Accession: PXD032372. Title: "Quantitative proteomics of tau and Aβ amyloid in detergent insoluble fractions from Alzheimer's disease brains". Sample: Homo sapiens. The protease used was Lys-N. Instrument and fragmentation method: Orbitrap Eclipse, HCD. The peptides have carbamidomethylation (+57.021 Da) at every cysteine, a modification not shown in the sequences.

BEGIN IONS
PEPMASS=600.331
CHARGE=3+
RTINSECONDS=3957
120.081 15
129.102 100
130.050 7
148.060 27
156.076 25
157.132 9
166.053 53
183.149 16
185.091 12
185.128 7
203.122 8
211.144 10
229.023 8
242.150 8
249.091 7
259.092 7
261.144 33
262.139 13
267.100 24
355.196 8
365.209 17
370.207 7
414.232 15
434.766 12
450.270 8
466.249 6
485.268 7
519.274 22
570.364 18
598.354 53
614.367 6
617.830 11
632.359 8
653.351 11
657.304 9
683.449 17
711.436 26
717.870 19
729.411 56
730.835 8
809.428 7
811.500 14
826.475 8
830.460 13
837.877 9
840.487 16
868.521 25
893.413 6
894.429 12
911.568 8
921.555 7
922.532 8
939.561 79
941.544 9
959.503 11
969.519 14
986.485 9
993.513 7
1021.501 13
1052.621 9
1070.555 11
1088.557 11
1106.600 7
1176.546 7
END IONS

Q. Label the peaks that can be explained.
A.
y2: 262.14
y5: 519.27
y6: 632.36
y7: 729.41
y7++: 365.21
y8: 830.46
y9: 959.50
y10: 1088.56
b5: 485.27
b6: 598.35
b7: 711.44
b8: 840.49
b9: 969.52
b10: 1070.56
b4-H2O: 370.21
int(PIGS): 355.20

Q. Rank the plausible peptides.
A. KATSPLIEETPIGSIKD
Posterior probability: 0.99

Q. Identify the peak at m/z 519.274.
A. You are looking at y5 at m/z 519.274, which corresponds to the last 5 residues (GSIKD), charge 1+.

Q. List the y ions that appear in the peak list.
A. y2, y5, y6, y7, y8, y9 and y10.